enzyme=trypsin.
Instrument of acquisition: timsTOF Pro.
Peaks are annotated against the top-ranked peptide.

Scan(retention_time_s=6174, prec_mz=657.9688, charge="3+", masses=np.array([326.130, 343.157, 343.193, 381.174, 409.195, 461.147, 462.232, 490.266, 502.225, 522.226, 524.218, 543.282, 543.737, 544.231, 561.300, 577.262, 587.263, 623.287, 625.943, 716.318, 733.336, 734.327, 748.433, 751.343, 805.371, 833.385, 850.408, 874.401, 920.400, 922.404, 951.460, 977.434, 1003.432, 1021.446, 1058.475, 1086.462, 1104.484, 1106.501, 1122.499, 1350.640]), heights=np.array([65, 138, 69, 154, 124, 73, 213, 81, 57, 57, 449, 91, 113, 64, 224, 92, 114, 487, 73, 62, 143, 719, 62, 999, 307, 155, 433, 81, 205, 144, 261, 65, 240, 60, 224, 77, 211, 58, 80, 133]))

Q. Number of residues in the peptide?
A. 17 residues long.

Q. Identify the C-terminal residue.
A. It is lysine (K).

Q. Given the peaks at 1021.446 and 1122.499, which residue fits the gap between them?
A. Observed difference: 101.053. Matching residue: threonine (T). Residue mass: 101.048.

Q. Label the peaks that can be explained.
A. 751.343 [y6], 734.327 [y6-NH3], 623.287 [y5], 524.218 [y4], 850.408 [y7], 805.371 [b7], 951.460 [y8], 1003.432 [b9-H2O], 561.300 [b5], 462.232 [b4], 1104.484 [b10-H2O], 920.400 [b8], 833.385 [y7-NH3], 733.336 [y6-H2O], 343.157 [int QVD], 409.195 [y3], 490.266 [int DFKV], 1122.499 [b10], 461.147 [int DEDT], 1021.446 [b9], 502.225 [b9-H2O 2+]

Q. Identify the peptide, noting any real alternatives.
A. ADFKVDEDTTVQVDMMK - 99%

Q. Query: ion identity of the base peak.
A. The peak at m/z 751.343 is assigned to y6, which represents the last 6 residues (QVDMMK), charge 1+.